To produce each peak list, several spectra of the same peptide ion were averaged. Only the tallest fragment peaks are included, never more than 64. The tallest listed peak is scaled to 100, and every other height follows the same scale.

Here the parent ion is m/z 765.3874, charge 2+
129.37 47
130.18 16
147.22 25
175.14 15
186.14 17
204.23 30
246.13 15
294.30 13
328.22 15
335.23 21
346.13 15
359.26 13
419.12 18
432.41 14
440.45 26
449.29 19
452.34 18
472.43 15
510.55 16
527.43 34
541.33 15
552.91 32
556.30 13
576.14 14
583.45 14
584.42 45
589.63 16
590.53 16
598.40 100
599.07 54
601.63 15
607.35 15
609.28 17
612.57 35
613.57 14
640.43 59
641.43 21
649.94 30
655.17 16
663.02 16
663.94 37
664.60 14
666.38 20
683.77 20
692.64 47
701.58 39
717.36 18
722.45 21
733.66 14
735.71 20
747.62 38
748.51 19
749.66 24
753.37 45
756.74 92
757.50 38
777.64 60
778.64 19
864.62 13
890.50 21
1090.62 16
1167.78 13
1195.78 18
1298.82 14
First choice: RGILSLHSGC[Carbamidomethyl]NMGK 99%
PTMs: carbamidomethylation on C10; Calculated monoisotopic mass: 1528.7603 Da; Matched intensity: 47%; Bond coverage: 10 of 13; Protein's organism: Zea mays; Order not fixed by the main ion series: R1-L4
Marked peaks: 147.22 (y1 +K) | 204.23 (y2 +G) | 335.23 (y3 +M) | 449.29 (y4 +N) | 609.28 (y5 +C[Carbamidomethyl]) | 666.38 (y6 +G) | 753.37 (y7 +S) | 890.50 (y8 +H) | 1090.62 (y10 +SL) | 440.45 (b4) | 527.43 (b5 +S) | 640.43 (b6 +L) | 777.64 (b7 +H) | 864.62 (b8 +S) | 541.33 (b10^2 +GC[Carbamidomethyl]) | 1195.78 (b11 +N) | 598.40 (b11^2) | 663.94 (b12^2 +M) | 692.64 (b13^2 +G) | 186.14 (a2 or y2-18) | 756.74 (precursor-18^2) | 641.43 (b6 13C) | 778.64 (b7 13C)

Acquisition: Sampled organism(s): Zea mays. Which fragmentation method? HCD. Fragment m/z values are accurate only to about 0.5.